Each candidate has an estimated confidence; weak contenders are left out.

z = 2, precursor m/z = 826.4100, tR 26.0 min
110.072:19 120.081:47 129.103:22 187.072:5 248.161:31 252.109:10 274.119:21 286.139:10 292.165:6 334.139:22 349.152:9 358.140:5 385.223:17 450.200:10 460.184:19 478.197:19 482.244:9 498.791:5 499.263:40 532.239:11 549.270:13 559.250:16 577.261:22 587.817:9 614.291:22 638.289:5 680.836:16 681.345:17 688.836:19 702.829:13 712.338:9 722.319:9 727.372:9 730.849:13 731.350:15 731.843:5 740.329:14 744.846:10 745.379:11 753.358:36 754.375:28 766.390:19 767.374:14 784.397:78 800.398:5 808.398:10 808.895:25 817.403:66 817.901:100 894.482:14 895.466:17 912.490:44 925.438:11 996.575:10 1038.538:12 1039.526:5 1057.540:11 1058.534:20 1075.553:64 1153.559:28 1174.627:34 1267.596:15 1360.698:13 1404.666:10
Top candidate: GSFGEVYKGIDNHTK, firm, 99%
Elemental formula: C73H110N20O24
Explained intensity: 87%
Cleavages seen: 13 of 14
Source protein: Serine/threonine-protein kinase 25 (STK25, O00506)
Residues: 29-43
Organism: Homo sapiens
Precursor neutral mass: 1650.805 Da
Peak identities:
110.072: H immonium
120.081: F immonium
129.103: y1-H2O
187.072: int. GE
248.161: y2
252.109: int. NH
274.119: b3-H2O
286.139: int. GEV
292.165: int. YK
334.139: int. FGE
349.152: b4
385.223: y3
450.200: a5
460.184: b5-H2O
478.197: b5
482.244: y4-NH3
499.263: y4
549.270: a6
559.250: b6-H2O
577.261: b6
587.817: y10++
614.291: y5
680.836: y12++
702.829: b13++
722.319: b7-H2O
727.372: y6
740.329: b7
744.846: b14-NH3++
745.379: y13-H2O++
753.358: b14++
754.375: y13++
766.390: y7-H2O
767.374: y7-NH3
784.397: y7
817.403: parent-H2O++
817.901: parent-NH3++
894.482: y8-H2O
895.466: y8-NH3
912.490: y8
925.438: b9
1038.538: b10
1057.540: y9-H2O
1058.534: y9-NH3
1075.553: y9
1153.559: b11
1174.627: y10
1267.596: b12
1360.698: y12
1404.666: b13

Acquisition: The sample was sourced from Homo sapiens. Digestion of the proteins employed trypsin. Dissociation method: HCD.